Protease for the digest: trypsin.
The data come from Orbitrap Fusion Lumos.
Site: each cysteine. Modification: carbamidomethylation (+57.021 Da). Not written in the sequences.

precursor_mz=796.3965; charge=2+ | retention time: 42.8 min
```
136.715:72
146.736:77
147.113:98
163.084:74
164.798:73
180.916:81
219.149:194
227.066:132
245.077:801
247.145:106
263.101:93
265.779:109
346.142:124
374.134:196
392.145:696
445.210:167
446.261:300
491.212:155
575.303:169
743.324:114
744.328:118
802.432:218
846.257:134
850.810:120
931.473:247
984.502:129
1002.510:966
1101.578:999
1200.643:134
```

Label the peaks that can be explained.
y1 +K = 147.113; y4 +DAL = 446.261; y5 +E = 575.303; y7 +NI = 802.432; y8 +E = 931.473; y9 +A = 1002.510; y10 +V = 1101.578; y11 +V = 1200.643; b2 +ED = 245.077; b3 +F = 392.145; b4 +V = 491.212; y9-H2O = 984.502; b2-H2O = 227.066; b3-H2O = 374.134; int FV-CO = 219.149; int FV = 247.145; int DF = 263.101

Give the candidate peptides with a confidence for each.
EDFVVAENIEDALK
Posterior probability: 0.99
Other candidates: none

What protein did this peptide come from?
Valine--tRNA ligase (valS, A5FHM0), residues 422 to 435.